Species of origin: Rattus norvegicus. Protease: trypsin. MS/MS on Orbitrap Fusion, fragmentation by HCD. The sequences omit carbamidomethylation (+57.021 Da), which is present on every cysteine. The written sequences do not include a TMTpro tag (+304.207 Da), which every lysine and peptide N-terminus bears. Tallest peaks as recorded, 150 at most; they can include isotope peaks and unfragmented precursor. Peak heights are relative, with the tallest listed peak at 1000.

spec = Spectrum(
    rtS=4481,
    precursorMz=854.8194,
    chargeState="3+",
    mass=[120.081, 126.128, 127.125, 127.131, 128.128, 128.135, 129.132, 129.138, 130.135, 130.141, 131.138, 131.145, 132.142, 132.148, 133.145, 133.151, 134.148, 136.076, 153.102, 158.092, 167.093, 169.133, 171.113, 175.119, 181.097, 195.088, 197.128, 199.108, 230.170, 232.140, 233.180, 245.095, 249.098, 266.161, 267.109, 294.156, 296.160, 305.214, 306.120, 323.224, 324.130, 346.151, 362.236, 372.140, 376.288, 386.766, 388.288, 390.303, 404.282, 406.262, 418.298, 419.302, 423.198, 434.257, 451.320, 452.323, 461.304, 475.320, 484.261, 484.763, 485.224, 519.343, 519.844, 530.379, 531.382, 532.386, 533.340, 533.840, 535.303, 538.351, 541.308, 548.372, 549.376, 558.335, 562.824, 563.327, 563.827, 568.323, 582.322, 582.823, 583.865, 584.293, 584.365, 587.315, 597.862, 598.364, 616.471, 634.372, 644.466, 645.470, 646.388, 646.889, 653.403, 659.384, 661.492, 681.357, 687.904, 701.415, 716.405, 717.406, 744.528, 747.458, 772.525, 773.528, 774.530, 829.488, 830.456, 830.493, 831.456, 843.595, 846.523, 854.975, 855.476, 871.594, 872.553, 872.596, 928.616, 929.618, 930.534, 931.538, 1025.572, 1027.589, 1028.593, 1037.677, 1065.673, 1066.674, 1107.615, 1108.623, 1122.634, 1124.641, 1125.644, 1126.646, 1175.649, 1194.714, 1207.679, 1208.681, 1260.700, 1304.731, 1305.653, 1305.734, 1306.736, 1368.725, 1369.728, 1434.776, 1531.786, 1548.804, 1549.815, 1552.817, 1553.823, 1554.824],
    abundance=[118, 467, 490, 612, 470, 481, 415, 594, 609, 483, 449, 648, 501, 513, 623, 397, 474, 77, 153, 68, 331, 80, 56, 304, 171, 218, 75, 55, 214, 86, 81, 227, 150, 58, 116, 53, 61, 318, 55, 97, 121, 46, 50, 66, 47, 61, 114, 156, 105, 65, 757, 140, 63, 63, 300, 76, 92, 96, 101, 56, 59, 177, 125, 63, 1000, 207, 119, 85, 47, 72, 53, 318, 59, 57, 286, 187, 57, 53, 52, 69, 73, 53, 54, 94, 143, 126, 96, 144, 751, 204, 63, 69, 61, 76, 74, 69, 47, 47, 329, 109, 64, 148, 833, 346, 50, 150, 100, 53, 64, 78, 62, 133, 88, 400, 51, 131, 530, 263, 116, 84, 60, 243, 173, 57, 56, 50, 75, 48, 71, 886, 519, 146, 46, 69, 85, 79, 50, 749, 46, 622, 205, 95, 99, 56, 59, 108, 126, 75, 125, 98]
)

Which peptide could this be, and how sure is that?
LLIQVGHEPM[+15.9949]PPTLGTNVLGR
Certainty: 99%

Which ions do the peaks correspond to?
126.128 (reporter); 127.125 (reporter); 127.131 (reporter); 128.128 (reporter); 128.135 (reporter); 129.132 (reporter); 129.138 (reporter); 130.135 (reporter); 130.141 (reporter); 131.138 (reporter); 131.145 (reporter); 132.142 (reporter); 132.148 (reporter); 133.145 (reporter); 133.151 (reporter); 134.148 (reporter); 158.092 (y1-NH3); 167.093 (internal-GH-CO); 171.113 (internal-LG); 175.119 (y1); 181.097 (internal-PT-H2O); 195.088 (internal-GH); 199.108 (internal-PT); 232.140 (y2); 245.095 (internal-PM[+15.9949]); 249.098 (internal-HE-H2O); 267.109 (internal-HE); 294.156 (internal-VGH); 296.160 (internal-PPT); 305.214 (cleaved tag); 306.120 (internal-GHE-H2O); 324.130 (internal-GHE); 390.303 (a1); 418.298 (b1); 419.302 (b1 M+1); 423.198 (internal-VGHE); 531.382 (b2); 532.386 (b2 M+1); 533.340 (b7 2+); 533.840 (b7 2+ M+1); 541.308 (y5-NH3); 558.335 (y5); 562.824 (y11 2+); 563.327 (y11 2+ M+1); 563.827 (y11 2+ M+2); 597.862 (b8 2+); 598.364 (b8 2+ M+1); 616.471 (a3); 644.466 (b3); 645.470 (b3 M+1); 646.388 (b9 2+); 646.889 (b9 2+ M+1); 659.384 (y6); 716.405 (y7); 717.406 (y7 M+1); 744.528 (a4); 772.525 (b4); 773.528 (b4 M+1); 774.530 (b4 M+2); 829.488 (y8); 830.493 (y8 M+1); 843.595 (a5); 871.594 (b5); 872.596 (b5 M+1); 928.616 (b6); 929.618 (b6 M+1); 930.534 (y9); 931.538 (y9 M+1); 1027.589 (y10); 1028.593 (y10 M+1); 1037.677 (a7); 1065.673 (b7); 1066.674 (b7 M+1); 1107.615 (y11-NH3); 1108.623 (y11-NH3 M+1); 1124.641 (y11); 1125.644 (y11 M+1); 1126.646 (y11 M+2); 1194.714 (b8); 1207.679 (y12-CH4SO); 1208.681 (y12-CH4SO M+1); 1304.731 (y13-CH4SO); 1305.734 (y13-CH4SO M+1); 1306.736 (y13-CH4SO M+2); 1368.725 (y13); 1369.728 (y13 M+1)

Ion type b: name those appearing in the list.
b1, b2, b3, b4, b5, b6, b7, b8 and b9.

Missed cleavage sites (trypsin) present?
No missed sites.